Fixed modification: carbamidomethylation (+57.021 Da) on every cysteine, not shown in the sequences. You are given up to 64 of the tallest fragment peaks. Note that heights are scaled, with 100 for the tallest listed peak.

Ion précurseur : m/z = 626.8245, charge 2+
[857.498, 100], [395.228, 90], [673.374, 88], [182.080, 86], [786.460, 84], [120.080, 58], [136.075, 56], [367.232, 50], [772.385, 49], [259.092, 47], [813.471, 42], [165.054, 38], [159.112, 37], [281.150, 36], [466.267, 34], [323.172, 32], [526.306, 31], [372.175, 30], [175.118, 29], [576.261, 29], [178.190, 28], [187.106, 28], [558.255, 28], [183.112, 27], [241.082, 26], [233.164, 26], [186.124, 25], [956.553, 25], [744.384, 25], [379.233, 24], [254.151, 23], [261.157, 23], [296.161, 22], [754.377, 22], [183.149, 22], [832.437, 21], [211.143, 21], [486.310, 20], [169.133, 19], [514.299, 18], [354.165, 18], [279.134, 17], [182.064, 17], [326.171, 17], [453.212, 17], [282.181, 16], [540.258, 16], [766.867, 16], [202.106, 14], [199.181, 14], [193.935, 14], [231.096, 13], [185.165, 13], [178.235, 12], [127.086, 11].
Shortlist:
1. EEIFGPVLSVY: 99%
Modifications: none
Molecular formula: C60H89N11O18
Calculated monoisotopic mass: 1251.6387 Da
Mass error: -3.4 ppm
Explained intensity: 33%
Bond coverage: 6 of 10
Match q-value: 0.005
Source protein: Delta-1-pyrroline-5-carboxylate dehydrogenase, mitochondrial (ALDH4A1, P30038)
Precursor neutral mass: 1251.634 Da
Peptide ends: one end was not made by the enzyme
Peak labels: 120.080 immonium F, 136.075 immonium Y, 182.080 y1, 231.096 a2, 241.082 b2-H2O, 254.151 GPV internal, 259.092 b2, 281.150 y2, 354.165 b3-H2O, 367.232 GPVL internal, 372.175 b3, 558.255 b5-H2O, 576.261 b5, 754.377 b7-H2O, 772.385 b7

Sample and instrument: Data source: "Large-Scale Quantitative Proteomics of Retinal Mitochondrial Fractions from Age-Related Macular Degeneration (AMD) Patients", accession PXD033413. Species sampled: Homo sapiens. The digestion used trypsin. Recorded on Orbitrap Fusion Lumos.